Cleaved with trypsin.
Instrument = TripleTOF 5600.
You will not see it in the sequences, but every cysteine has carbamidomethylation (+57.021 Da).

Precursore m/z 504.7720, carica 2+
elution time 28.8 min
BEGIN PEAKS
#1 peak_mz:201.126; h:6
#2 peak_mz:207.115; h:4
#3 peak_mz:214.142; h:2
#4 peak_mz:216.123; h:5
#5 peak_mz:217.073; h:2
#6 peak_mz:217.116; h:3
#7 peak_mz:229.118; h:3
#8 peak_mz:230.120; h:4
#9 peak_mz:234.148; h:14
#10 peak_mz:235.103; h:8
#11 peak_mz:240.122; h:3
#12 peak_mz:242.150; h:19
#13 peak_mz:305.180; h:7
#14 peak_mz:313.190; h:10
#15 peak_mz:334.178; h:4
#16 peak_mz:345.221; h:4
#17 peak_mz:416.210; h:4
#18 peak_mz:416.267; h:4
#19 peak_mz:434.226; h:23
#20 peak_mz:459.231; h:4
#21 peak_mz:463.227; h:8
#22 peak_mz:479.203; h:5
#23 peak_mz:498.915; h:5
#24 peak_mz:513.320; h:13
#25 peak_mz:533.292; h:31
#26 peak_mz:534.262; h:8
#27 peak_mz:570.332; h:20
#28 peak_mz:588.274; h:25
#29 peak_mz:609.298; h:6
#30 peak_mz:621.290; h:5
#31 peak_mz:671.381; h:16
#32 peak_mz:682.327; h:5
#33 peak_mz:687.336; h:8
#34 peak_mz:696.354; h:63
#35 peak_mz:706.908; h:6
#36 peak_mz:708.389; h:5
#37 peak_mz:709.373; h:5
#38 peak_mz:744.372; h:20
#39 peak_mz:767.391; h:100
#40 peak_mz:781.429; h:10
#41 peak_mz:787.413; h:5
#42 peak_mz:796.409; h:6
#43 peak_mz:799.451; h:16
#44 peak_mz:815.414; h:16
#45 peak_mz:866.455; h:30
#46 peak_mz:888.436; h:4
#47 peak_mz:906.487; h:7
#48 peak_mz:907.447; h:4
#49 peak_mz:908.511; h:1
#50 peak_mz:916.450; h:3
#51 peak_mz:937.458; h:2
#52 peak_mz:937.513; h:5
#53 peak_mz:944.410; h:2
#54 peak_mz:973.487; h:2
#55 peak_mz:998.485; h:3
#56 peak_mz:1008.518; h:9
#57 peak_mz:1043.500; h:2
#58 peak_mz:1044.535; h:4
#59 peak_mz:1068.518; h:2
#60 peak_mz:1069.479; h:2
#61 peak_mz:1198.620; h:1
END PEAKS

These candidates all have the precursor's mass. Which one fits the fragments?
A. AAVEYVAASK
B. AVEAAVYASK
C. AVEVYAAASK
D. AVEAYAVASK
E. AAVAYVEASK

E, that is, AAVAYVEASK.

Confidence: high, 99%
Fragment annotation:
- 767.391: y7
- 696.354: y6
- 533.292: y5
- 866.455: y8
- 434.226: y4
- 242.150: b3
- 234.148: y2
- 313.190: b4
- 305.180: y3
- 937.513: y9
- 416.210: y4-H2O
- 334.178: internal-VAY
- 217.116: y2-NH3
- 229.118: internal-VE